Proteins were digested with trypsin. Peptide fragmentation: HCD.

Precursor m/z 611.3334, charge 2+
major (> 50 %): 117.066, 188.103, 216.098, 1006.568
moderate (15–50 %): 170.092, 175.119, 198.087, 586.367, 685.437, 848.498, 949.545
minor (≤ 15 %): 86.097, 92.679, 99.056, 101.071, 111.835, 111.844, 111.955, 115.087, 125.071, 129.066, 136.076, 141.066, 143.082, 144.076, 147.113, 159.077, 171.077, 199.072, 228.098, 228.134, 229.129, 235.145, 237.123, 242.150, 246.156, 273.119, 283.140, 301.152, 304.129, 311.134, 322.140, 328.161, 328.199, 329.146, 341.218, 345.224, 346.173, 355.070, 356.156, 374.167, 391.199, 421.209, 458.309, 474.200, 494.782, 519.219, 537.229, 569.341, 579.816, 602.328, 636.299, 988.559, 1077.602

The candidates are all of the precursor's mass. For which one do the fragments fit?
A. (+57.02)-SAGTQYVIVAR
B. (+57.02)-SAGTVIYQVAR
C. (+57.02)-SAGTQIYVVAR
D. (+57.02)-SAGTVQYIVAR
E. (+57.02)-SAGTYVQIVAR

E fits best.

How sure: probable
Peak annotations: 86.10 is imm. L/I, 101.07 is imm. Q, 117.07 is a1, 129.07 is int AG, 136.08 is imm. Y, 141.07 is int GT-18, 159.08 is int GT, 175.12 is y1, 188.10 is a2, 198.09 is b2-18, 216.10 is b2, 228.13 is int VQ, 229.13 is y2-17, 242.15 is int QI, 246.16 is y2, 273.12 is b3, 304.13 is int GTY-18, 322.14 is int GTY, 328.20 is y3-17, 341.22 is int VQI, 345.22 is y3, 346.17 is a4, 356.16 is b4-18, 374.17 is b4, 391.20 is int YVQ, 421.21 is int GTYV, 458.31 is y4, 494.78 is y9-18^2, 519.22 is b5-18, 537.23 is b5, 569.34 is y5-17, 586.37 is y5, 602.33 is precursor-18^2, 636.30 is b6, 685.44 is y6, 848.50 is y7, 949.55 is y8, 988.56 is y9-18, 1006.57 is y9, 1077.60 is y10